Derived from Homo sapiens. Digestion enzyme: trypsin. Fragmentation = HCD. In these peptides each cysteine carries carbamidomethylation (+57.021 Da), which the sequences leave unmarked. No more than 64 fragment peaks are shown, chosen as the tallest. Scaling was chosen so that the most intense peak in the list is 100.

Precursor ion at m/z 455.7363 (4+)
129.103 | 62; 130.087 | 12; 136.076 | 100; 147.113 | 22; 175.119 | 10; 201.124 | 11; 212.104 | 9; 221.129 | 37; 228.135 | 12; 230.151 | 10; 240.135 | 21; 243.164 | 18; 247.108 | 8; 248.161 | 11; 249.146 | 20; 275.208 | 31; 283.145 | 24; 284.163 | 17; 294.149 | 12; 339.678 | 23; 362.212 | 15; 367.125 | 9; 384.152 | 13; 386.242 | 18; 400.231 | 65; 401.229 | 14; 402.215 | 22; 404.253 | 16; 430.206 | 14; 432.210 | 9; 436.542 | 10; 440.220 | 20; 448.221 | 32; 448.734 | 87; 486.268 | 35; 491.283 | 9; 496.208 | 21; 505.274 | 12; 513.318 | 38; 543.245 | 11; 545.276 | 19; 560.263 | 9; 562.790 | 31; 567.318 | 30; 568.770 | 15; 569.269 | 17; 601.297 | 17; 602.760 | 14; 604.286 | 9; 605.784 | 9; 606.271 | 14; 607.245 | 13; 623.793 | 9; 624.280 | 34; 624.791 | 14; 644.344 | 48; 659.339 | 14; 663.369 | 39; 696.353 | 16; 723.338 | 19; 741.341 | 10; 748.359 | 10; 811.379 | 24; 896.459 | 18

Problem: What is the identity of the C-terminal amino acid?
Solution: That is lysine (K).

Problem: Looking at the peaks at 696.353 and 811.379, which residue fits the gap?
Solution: Measured gap 115.026 versus residue mass 115.027: a match to aspartate (D).

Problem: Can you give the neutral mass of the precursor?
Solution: Neutral mass: 1818.916 Da; formula: (m/z − 1.00728) × 4.

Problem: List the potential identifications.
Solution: RKDLPNGDIDEYEKK
Confidence in the match: 99%

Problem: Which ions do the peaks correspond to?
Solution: y1 = 147.11, y2 = 275.21, y3 = 404.25, y4 = 567.32, y4^2 = 284.16, y5 = 696.35, y6 = 811.38, y10^2 = 605.78, y11^3 = 436.54, b3 = 400.23, b4 = 513.32, b8 = 896.46, b8^2 = 448.73, b9^2 = 505.27, b10^2 = 562.79, y1-18 = 129.10, y1-17 = 130.09, y3-18 = 386.24, y5-18^2 = 339.68, b8-17^2 = 440.22, internal PN = 212.10, internal PNGD = 384.15, immonium Y = 136.08

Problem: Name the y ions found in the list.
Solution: y1, y2, y3, y4, y5, y6, y10 and y11.

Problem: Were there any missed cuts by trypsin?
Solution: Yes, 3; the enzyme did not cut after R1, K2 and K14.

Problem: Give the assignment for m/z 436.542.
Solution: m/z 436.542: y11^3, the last 11 residues (PNGDIDEYEKK), charge 3+.

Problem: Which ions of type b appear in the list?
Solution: b3, b4, b8, b9 and b10.